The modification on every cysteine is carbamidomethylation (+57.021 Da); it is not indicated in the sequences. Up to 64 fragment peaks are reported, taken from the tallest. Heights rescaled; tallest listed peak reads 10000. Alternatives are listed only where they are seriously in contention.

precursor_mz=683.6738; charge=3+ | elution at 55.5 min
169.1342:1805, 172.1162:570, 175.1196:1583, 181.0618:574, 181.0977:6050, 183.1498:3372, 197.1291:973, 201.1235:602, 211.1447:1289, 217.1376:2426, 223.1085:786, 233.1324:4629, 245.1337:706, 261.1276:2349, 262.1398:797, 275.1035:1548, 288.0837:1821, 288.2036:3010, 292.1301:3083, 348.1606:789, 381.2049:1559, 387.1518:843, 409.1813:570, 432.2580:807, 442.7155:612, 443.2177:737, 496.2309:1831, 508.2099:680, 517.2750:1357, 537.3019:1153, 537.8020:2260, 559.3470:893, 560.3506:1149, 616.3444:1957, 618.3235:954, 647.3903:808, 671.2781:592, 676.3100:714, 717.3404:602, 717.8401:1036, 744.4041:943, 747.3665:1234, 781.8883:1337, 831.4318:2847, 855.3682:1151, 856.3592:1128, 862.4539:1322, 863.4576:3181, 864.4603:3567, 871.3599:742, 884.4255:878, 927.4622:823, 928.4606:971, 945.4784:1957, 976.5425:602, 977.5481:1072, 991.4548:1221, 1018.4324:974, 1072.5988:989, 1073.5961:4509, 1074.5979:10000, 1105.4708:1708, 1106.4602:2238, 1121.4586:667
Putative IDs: {"RKDM(+15.99)EISDLNSQVNDLR": "very strong"}
Chemical formula: C82H141N27O32S; Share of listed intensity explained: 20%; Backbone bonds with an ion: 9 of 16; From protein: Troponin I (692734, Q5FYZ4)
Explained peaks:
175.1196 y1 +R
288.2036 y2 +L
517.2750 y4 +ND
616.3444 y5 +V
744.4041 y6 +Q
831.4318 y7 +S
945.4784 y8 +N
676.3100 b5
991.4548 b8 +ISD
496.2309 b8²⁺
717.3404 b12²⁺
927.4622 y8-H2O
717.8401 b12²⁺ iso1
928.4606 y8-H2O iso1
Likely co-fragmented peptide: DGDVVKGEYSLHEADGSIR/3 at m/z 683.00, with b3 288.0837, b4 387.1518, y4 432.2580, y6 618.3235, y7 747.3665, y8 884.4255

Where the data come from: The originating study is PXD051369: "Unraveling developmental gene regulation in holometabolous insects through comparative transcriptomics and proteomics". Sample: Bombyx mori. Recorded for this sample: material: whole animal; time: pupa, day 3 post-pupation; stage: pupa. Enzyme used for proteolysis: trypsin. Recorded with HCD fragmentation (instrument: Orbitrap Exploris 480).